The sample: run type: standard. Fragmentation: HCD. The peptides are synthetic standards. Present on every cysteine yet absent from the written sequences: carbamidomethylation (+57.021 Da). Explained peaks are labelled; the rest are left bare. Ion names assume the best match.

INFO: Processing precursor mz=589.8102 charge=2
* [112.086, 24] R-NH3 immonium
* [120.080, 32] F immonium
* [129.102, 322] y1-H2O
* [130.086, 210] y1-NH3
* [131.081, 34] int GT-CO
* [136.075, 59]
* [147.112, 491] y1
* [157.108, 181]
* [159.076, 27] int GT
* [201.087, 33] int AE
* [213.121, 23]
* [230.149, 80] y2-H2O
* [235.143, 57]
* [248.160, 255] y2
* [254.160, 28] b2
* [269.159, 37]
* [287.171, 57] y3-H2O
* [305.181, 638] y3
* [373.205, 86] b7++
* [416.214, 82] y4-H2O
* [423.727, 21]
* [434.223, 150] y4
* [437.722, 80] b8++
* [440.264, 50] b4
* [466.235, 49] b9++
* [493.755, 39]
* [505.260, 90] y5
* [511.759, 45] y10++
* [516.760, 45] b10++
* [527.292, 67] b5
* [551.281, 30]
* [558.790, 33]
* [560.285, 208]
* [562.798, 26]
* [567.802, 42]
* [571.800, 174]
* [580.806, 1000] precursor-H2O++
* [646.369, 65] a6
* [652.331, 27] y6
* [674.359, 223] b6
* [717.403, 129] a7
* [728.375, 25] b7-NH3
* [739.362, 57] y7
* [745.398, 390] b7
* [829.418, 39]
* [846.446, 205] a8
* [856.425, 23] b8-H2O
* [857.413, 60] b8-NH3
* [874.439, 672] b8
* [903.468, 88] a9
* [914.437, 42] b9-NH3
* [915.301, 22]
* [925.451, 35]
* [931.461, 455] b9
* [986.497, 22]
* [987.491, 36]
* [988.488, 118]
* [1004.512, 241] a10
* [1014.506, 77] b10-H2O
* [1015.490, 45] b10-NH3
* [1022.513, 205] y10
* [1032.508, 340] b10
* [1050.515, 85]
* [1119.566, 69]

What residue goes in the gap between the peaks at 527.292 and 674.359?
The spacing of 147.067 matches phenylalanine (F), whose residue mass is 147.068.

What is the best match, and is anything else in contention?
1) RPSVSFAEGTK: almost certain

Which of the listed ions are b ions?
b2, b4, b5, b6, b7, b8, b9 and b10.